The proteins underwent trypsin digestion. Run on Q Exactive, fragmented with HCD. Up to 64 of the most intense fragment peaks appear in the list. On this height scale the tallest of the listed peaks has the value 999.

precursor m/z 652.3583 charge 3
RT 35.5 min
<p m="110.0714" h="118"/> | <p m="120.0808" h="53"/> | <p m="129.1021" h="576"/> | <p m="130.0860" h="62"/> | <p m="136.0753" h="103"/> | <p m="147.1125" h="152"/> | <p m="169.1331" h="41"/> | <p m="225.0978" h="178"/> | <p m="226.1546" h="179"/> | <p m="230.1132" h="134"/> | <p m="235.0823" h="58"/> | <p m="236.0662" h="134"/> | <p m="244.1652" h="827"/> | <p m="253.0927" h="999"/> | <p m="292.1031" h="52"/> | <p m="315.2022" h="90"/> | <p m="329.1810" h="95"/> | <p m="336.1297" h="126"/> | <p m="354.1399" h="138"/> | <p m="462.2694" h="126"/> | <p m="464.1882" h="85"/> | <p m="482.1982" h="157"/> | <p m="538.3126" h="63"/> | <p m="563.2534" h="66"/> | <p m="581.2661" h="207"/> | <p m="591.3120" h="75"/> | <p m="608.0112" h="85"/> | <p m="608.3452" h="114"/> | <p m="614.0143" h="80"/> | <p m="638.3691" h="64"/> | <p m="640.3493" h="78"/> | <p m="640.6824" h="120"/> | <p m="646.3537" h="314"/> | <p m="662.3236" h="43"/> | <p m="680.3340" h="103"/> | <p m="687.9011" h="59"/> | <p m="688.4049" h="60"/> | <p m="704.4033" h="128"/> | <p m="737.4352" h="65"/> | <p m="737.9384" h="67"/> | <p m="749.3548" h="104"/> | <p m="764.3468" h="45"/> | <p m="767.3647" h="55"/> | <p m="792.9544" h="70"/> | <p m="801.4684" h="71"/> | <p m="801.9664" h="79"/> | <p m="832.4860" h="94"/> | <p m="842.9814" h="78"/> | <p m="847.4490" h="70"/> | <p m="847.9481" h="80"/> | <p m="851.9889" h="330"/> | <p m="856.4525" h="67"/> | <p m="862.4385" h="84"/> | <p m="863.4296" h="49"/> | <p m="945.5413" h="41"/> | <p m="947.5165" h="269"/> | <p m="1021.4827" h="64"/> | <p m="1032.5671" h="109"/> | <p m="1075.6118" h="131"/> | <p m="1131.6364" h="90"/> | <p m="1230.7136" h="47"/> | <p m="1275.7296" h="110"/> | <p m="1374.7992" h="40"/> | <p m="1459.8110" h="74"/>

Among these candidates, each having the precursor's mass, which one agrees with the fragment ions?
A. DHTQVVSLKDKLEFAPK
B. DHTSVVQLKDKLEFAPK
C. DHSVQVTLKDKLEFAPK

A fits best. The counts of b and y ions that match are 23 for A, 16 for B and 14 for C.

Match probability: 99%
Annotated peaks: imm. H = 110.0714, imm. F = 120.0808, y1-H2O = 129.1021, y1-NH3 = 130.0860, y1 = 147.1125, a2 = 225.0978, y2-H2O = 226.1546, internal TQ = 230.1132, b2-H2O = 235.0823, y2 = 244.1652, b2 = 253.0927, y3 = 315.2022, internal TQV = 329.1810, b3-H2O = 336.1297, b3 = 354.1399, y4 = 462.2694, b4-H2O = 464.1882, b4 = 482.1982, y9++ = 538.3126, b5-H2O = 563.2534, b5 = 581.2661, y5 = 591.3120, y16+++ = 614.0143, y11++ = 638.3691, precursor-H2O+++ = 646.3537, b6-H2O = 662.3236, b6 = 680.3340, y12++ = 687.9011, y12++ isotope = 688.4049, y13++ = 737.4352, y13++ isotope = 737.9384, b7-H2O = 749.3548, b7 = 767.3647, y14-NH3++ = 792.9544, y14++ = 801.4684, y14++ isotope = 801.9664, y7 = 832.4860, y15-H2O++ = 842.9814, b15-H2O++ = 847.4490, b15-H2O++ isotope = 847.9481, y15++ = 851.9889, b15++ = 856.4525, b8-H2O = 862.4385, b8-NH3 = 863.4296, y8 = 947.5165, y9 = 1075.6118, y11 = 1275.7296, y12 = 1374.7992